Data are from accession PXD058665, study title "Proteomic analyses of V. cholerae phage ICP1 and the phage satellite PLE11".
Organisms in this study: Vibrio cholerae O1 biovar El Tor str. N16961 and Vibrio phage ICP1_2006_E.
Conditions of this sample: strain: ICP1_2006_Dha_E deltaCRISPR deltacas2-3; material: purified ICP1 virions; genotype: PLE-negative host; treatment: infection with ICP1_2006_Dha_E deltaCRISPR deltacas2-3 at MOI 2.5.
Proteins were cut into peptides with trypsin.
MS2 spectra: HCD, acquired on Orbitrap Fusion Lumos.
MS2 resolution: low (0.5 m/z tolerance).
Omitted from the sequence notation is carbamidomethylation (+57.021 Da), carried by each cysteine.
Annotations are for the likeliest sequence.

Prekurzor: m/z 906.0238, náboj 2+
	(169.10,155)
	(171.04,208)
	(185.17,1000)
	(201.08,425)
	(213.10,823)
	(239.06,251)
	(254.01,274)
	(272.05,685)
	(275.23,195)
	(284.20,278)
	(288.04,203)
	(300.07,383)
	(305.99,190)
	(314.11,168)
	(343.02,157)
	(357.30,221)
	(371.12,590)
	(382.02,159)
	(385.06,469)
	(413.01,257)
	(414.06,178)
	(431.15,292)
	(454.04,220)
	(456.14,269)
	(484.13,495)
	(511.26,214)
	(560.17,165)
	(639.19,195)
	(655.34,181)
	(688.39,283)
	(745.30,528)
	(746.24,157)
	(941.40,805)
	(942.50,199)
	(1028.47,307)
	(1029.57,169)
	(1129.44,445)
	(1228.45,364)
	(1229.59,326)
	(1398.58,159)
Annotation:
185.17 a(2)
213.10 b(2)
941.40 y(9)
745.30 y(7)
484.13 b(5)
385.06 a(4)
1129.44 y(11)
1228.45 y(12)
1229.59 y(12) iso1
1028.47 y(10)
431.15 y(4)
688.39 y(6)
284.20 b(3)
456.14 a(5)
413.01 b(4)
942.50 y(9) iso1
275.23 y(2)
655.34 y(13)-18(2+)
1029.57 y(10) iso1
560.17 y(5)
1398.58 y(14)
746.24 y(7) iso1
Leading candidate: VIAEAVVTSPVGQEGVKK
Est. probability: 99%
Modified residues: none
Chemical formula: C80H139N21O26
Theoretical neutral mass: 1810.0200 Da
Precursor mass error: +7.2 ppm
Share of listed intensity explained: 63%
Bond coverage: 13 of 17
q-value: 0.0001
Measured neutral mass: 1810.033 Da
Residues whose order the peaks leave open: V1-I2, P10-V11, G15-V16